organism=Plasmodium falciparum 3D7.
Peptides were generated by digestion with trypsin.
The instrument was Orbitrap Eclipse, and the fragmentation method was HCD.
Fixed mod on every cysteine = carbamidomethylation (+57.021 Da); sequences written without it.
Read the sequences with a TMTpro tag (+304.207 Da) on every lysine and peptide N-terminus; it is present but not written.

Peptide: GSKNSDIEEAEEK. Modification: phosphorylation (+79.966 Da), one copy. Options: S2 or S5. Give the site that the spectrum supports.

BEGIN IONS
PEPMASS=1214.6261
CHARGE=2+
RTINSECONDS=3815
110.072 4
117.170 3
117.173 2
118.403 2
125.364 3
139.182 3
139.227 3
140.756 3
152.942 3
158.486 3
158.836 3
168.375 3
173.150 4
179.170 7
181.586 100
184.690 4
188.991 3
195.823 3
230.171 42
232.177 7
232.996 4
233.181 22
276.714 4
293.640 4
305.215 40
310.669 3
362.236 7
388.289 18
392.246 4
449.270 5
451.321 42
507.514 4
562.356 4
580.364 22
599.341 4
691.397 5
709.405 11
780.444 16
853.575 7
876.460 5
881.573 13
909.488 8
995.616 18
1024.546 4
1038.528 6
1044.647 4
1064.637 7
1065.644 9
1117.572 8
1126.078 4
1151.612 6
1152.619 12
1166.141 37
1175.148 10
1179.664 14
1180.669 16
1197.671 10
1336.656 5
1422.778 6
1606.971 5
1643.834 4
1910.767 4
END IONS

It sits on S5: GSKNS(+79.97)DIEEAEEK. A fit to b2+ at 449.270, b3+ at 881.573 and b4+ at 995.616 is obtained with S5 and not with S2.

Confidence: 99%
Ions assigned: 451.321 y1+ +K, 580.364 y2+ +E, 709.405 y3+ +E, 780.444 y4+ +A, 909.488 y5+ +E, 1038.528 y6+ +E, 1151.612 y7+ +I, 362.236 b1+ +G, 449.270 b2+ +S, 881.573 b3+ +K, 995.616 b4+ +N, 562.356 y2-H2O+, 691.397 y3-H2O+, 1064.637 b5-H3PO4+, 1179.664 b6-H3PO4+, 853.575 a3+, 305.215 cleaved tag, 1065.644 b5-H3PO4+ 13C, 1180.669 b6-H3PO4+ 13C